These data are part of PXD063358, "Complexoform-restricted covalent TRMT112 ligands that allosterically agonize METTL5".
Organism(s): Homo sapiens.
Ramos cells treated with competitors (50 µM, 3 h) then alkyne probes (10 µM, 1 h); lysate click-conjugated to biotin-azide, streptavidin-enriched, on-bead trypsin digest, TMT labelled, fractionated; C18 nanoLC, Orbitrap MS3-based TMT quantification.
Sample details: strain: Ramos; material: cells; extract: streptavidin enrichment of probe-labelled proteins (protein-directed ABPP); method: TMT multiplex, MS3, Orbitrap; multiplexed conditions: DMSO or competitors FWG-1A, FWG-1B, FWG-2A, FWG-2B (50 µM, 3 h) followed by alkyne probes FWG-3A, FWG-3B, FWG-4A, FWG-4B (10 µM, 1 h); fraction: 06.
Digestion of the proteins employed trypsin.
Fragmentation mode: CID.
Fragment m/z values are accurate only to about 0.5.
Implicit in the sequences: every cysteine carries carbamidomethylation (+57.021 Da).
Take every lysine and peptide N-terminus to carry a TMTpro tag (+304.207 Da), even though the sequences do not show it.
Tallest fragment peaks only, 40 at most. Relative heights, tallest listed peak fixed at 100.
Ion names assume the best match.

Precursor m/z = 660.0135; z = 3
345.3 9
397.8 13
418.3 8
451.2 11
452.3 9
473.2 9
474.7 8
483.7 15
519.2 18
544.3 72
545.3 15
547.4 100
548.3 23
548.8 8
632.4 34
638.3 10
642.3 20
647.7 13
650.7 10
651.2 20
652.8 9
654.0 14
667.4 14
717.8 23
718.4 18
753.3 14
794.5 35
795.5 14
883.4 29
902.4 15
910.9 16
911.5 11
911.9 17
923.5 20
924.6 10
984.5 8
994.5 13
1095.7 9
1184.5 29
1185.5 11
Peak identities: 345.3 is y3 +GLR; 473.2 is y4 +Q; 544.3 is y5 +A; 794.5 is y7 +HI; 397.8 is y7(2+); 923.5 is y8 +E; 994.5 is y9 +A; 1095.7 is y10 +T; 667.4 is b3 +FTN; 883.4 is b5 +SE; 984.5 is b6 +T; 1184.5 is b8 +AE; 717.8 is b10(2+) +HI; 753.3 is b11(2+) +A; 902.4 is b14(2+) +QGL; 519.2 is b7-H2O(2+); 654.0 is p-H2O(3+); 545.3 is y5 iso1; 795.5 is y7 iso1; 924.6 is y8 iso1; 1185.5 is b8 iso1
Best hit: FTNSETAEHIAQGLR, 99%
PTMs: only the fixed ones | Formula: C79[13C]7H137N23[15N]2O28 | Theoretical neutral mass: 1977.0240 Da | Error: -2.7 ppm | Matched intensity: 52% | Cleavages seen: 9 of 14 | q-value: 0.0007 | From protein: Tyrosine-protein kinase BTK (BTK, Q06187) | Protein positions: 601-615 | Observed mass: 1977.019 Da | Residues whose order the peaks leave open: F1-N3, S4-E5, H9-I10, G13-L14